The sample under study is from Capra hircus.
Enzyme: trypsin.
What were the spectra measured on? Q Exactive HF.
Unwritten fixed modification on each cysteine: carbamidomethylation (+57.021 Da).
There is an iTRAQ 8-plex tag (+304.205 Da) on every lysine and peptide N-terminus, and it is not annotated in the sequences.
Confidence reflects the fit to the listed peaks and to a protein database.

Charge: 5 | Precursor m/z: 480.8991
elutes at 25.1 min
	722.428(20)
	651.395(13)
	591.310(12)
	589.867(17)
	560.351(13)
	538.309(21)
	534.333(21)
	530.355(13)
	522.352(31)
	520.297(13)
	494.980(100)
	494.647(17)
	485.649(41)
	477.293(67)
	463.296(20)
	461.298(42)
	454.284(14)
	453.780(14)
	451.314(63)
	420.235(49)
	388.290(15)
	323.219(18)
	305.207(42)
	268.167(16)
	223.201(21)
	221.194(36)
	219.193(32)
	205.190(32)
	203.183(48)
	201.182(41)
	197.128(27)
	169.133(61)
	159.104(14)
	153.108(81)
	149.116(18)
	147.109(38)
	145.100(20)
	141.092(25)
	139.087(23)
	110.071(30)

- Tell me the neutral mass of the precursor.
  Take the m/z, subtract 1.00728, multiply what remains by 5, and you get 2399.459 Da.

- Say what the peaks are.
  451.31 (y(1) +K); 522.35 (y(2) +A); 651.40 (y(3) +E); 722.43 (y(4) +A); 420.24 (b(1) +D); 477.29 (b(3)^2+ +TK); 494.98 (b(5)^3+ +PK); 560.35 (b(7)^3+ +PV); 305.21 (whole tag)

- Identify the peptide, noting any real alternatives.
  1. DTKPKPVAEAK, probability 0.99

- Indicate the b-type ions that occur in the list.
  b1, b3, b5 and b7.

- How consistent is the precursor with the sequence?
  Referenced to the computed m/z of 480.9037, the error is -9.6 ppm.